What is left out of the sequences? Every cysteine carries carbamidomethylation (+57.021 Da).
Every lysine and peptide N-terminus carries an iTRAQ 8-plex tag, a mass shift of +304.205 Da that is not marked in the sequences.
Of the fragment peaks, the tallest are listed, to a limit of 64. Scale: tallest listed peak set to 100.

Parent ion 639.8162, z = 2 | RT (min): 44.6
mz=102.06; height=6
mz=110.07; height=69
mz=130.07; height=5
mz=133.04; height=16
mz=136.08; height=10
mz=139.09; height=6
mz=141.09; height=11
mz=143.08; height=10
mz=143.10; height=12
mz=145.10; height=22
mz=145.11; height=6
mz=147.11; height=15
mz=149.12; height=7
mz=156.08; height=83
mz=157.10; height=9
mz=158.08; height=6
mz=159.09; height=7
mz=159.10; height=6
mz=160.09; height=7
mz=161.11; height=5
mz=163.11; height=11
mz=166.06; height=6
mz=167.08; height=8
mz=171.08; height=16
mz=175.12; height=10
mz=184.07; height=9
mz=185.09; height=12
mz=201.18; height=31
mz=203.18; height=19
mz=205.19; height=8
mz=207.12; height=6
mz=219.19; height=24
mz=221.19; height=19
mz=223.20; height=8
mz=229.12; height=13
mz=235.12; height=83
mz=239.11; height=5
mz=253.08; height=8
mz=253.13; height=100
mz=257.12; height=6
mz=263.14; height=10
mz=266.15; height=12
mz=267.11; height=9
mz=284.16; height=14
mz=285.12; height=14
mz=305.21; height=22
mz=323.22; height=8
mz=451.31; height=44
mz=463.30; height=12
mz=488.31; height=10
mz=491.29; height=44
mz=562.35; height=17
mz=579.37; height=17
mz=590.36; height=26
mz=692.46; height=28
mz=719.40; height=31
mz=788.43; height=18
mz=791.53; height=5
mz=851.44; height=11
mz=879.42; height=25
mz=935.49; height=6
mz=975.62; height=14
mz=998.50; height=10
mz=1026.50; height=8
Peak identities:
156.08  y1 +H
253.13  y2 +P
491.29  b1 +W
590.36  b2 +V
719.40  b3 +E
879.42  b4 +C
1026.50  b5 +F
235.12  y2-18
463.30  a1
851.44  a4
998.50  a5
102.06  imm E
110.07  imm H
133.04  imm C(cam)
159.09  imm W
Plausible peptides:
1. WVECFPH (0.98)
Modified residues: only the fixed ones | Molecular formula: C53[13C]7H83N14[15N]O14S | Intensity explained: 47% | Cleavages seen: 6 of 6 | Precursor neutral mass: 1277.618 Da | Termini: one end was not made by the enzyme | Stretches of unproven order: none

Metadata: The sample comes from Penaeus vannamei. The sample: material: hepatopancreas; treatment: white spot syndrome virus infection; time: 12 h post infection. Proteins were subjected to digestion with trypsin. Note that the instrument was Q Exactive HF.